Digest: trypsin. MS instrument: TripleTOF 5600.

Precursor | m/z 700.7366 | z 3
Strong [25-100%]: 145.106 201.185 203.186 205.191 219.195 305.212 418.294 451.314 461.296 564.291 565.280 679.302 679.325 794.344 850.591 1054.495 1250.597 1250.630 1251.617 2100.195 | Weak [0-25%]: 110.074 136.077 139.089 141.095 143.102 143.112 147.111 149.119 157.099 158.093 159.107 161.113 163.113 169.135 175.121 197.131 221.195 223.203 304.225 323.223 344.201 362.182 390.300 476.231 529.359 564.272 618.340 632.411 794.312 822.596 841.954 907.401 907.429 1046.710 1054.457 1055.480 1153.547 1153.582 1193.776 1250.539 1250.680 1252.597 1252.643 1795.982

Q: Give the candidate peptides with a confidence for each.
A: [iTRAQ8plex]-IK[iTRAQ8plex]PVFIDDANFGR
Estimated confidence: 99%

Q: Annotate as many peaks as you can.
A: y1 (175.121) | y5 (564.291) | y6 (679.325) | y7 (794.344) | y8 (907.429) | y9 (1054.495) | y10 (1153.547) | y11 (1250.630) | y12 2+ (841.954) | b1 (418.294) | b2 (850.591) | b4 (1046.710) | b5 (1193.776) | y1-NH3 (158.093) | y3-NH3 (362.182) | y4-NH3 (476.231) | a1 (390.300) | a2 (822.596) | p (2100.195) | intact tag (305.212)

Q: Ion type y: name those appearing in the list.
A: y1, y5, y6, y7, y8, y9, y10, y11 and y12.

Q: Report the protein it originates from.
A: VWFA domain-containing protein (CACNA2D1, A0ABI7YA92), residues 145 to 157.

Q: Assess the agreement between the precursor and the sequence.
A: Theory gives m/z 700.7402; the error is then -5.2 ppm.